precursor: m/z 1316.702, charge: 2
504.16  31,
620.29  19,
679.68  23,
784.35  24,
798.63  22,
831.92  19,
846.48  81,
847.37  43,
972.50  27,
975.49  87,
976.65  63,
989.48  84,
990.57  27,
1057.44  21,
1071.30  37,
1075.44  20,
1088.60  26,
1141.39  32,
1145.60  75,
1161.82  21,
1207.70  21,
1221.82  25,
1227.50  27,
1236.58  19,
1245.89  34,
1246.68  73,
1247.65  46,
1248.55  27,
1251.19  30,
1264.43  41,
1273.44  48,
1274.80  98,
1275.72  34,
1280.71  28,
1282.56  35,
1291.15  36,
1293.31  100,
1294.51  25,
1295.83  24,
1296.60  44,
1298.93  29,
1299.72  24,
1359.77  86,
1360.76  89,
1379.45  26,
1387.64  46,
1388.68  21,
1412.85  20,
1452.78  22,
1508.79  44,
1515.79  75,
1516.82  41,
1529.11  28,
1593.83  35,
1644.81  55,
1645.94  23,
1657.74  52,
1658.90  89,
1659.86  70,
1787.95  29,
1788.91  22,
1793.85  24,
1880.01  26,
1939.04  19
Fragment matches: 504.16 (y4), 846.48 (y7 +TQL), 975.49 (y8 +E), 1088.60 (y9 +L), 1145.60 (y10 +G), 1246.68 (y11 +T), 1359.77 (y12 +I), 1515.79 (y14 +GV), 620.29 (b5), 989.48 (b8 +QQI), 1657.74 (b15), 972.50 (b8-NH3), 847.37 (y7 M+1), 976.65 (y8 M+1), 990.57 (b8 M+1), 1247.65 (y11 M+1), 1360.76 (y12 M+1), 1516.82 (y14 M+1)
Candidate: (carb)-YATQLQQIQGVITGLETQLSELR
Confidence: 40%
Precursor neutral mass: 2631.389 Da

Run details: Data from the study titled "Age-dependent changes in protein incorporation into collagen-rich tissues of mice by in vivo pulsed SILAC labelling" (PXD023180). This one is from Mus musculus. Recorded for this sample: treatment: pulsed SILAC heavy lysine diet. Protease: trypsin. Tandem mass spectra were obtained by CID. Expect fragment mass errors of up to 0.5 m/z.